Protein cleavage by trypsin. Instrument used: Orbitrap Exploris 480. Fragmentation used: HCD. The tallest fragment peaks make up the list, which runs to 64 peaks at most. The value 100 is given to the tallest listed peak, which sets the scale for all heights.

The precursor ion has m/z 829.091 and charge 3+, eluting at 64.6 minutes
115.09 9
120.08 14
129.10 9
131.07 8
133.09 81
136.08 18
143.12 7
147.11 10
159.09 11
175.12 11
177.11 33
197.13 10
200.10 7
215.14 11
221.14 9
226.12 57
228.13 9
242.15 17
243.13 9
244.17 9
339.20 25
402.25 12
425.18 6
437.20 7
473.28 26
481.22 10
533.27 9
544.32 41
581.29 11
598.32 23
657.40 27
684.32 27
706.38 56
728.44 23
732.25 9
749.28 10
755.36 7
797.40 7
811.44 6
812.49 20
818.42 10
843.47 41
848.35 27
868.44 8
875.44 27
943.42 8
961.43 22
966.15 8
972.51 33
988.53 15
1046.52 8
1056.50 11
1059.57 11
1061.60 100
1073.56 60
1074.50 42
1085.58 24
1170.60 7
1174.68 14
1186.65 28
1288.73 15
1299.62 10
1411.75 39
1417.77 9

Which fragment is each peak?
175.12 y1 +R
402.25 y3 +NL
473.28 y4 +A
544.32 y5 +A
657.40 y6 +I
728.44 y7 +A
843.47 y8 +D
972.51 y9 +E
1073.56 y10 +T
1186.65 y11 +I
1411.75 y13 +PQ
706.38 y13^2+
749.28 b7
848.35 b8 +V
961.43 b9 +L
1299.62 b12 +LPQ
1170.60 y22-NH3^2+
732.25 b7-NH3
943.42 b9-H2O
1056.50 b10-H2O
197.13 int. IT-H2O
215.14 int. IT
226.12 int. PQ
228.13 int. NL
339.20 int. LPQ
684.32 int. PQITED

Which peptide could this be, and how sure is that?
QSGVDDM[Oxidation]VLLPQITEDAIAANLR (99%)
Probably co-isolated: AAVENLPTFLVELSR (2+), giving b3 242.15, b6 598.32, y9 1061.60, y10 1174.68, y11 1288.73, y12 1417.77